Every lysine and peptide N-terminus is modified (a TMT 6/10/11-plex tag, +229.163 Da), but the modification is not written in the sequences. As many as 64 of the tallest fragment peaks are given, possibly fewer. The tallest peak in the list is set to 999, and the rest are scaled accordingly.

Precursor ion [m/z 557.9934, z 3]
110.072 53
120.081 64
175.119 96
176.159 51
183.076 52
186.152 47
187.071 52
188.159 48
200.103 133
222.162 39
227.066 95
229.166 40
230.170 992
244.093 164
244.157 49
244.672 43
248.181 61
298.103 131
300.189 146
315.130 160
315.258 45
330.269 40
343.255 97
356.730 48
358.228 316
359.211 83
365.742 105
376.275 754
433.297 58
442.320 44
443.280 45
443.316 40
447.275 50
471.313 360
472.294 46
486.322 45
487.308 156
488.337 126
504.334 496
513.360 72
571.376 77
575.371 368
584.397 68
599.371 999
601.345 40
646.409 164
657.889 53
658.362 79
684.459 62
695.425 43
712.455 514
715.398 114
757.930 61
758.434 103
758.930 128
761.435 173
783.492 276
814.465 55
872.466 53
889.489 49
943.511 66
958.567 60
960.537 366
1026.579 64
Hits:
#1 QLQLAQDAAQK (secure, 99%)
Elemental formula: C67[13C]8H128N18[15N]2O22
Mass error: -8.2 ppm
Share of listed intensity explained: 73%
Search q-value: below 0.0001
Source protein: Plectin (PLEC, A0A9L0RSR0)
Residues: 2265-2275
Neutral mass: 1670.958 Da
Peak identities:
* 376.275 = y1
* 504.334 = y2
* 575.371 = y3
* 646.409 = y4
* 761.435 = y5
* 889.489 = y6
* 960.537 = y7
* 601.345 = y9^2
* 358.228 = b1
* 471.313 = b2
* 599.371 = b3
* 712.455 = b4
* 783.492 = b5
* 1026.579 = b7
* 486.322 = y2-H2O
* 487.308 = y2-NH3
* 244.157 = y2-NH3^2
* 872.466 = y6-NH3
* 943.511 = y7-NH3
* 695.425 = b4-NH3
* 443.316 = a2
* 571.376 = a3
* 684.459 = a4
* 187.071 = internal-DA
* 200.103 = internal-AQ
* 244.093 = internal-QD
* 315.130 = internal-AQD
* 230.170 = intact tag

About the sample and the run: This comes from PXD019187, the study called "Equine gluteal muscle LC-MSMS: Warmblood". The sample analysed here came from Equus caballus. Recorded for this sample: strain: Warmblood; material: gluteus medius muscle; mixed groups: myofibrillar myopathy and control horses in one TMT10 set; extract: RIPA buffer protein extract, tryptic peptides. Peptides were produced with trypsin as the protease. The measurements were made on Q Exactive HF.